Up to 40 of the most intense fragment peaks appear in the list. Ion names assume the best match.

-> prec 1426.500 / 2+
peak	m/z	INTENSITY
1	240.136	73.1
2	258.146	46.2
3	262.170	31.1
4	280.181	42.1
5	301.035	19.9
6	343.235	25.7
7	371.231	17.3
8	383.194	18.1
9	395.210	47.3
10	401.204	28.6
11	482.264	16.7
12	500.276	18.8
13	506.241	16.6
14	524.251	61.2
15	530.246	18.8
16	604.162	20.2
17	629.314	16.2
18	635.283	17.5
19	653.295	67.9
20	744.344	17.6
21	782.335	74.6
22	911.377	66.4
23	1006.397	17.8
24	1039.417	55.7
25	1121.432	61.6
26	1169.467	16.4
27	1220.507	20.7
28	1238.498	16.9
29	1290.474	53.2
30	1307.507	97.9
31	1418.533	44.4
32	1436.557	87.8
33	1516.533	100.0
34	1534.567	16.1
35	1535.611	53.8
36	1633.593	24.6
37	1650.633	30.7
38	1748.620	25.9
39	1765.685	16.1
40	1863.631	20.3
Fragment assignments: b3-H2O 240.136; b3 258.146; y2-H2O 262.170; y2 280.181; a4 343.235; b4 371.231; y3 395.210; internal SALE 401.204; b5-H2O 482.264; b5 500.276; y4-H2O 506.241; y4 524.251; b6 629.314; y5-H2O 635.283; y5 653.295; b7 744.344; y6 782.335; y7 911.377; b9 1006.397; b10 1121.432; y9 1169.467; b11 1220.507; y10-H3PO4 1238.498; b13 1516.533; y13-H3PO4 1633.593; y14-H3PO4 1748.620; y15-H3PO4 1863.631
Hits:
1. VSALEEDM(ox)DDVES(ph)S(ph)EEEEEEDEK(+4) [0.99]
Modified residues: oxidation on M8, phosphorylation on S13, phosphorylation on S14 and a SILAC label on K23; Molecular formula: C105H160[2H]4N24O62P2S; Bonds covered: 16 of 22; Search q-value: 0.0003; Species: Homo sapiens; Residues whose order the peaks leave open: V1-A3, M8-D9, E12-S13, E22-K23

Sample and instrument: The sample was obtained from Homo sapiens. Proteins were subjected to digestion with trypsin. MS used: Q Exactive HF-X. Charge deconvolution was applied to those fragments whose charge was readable.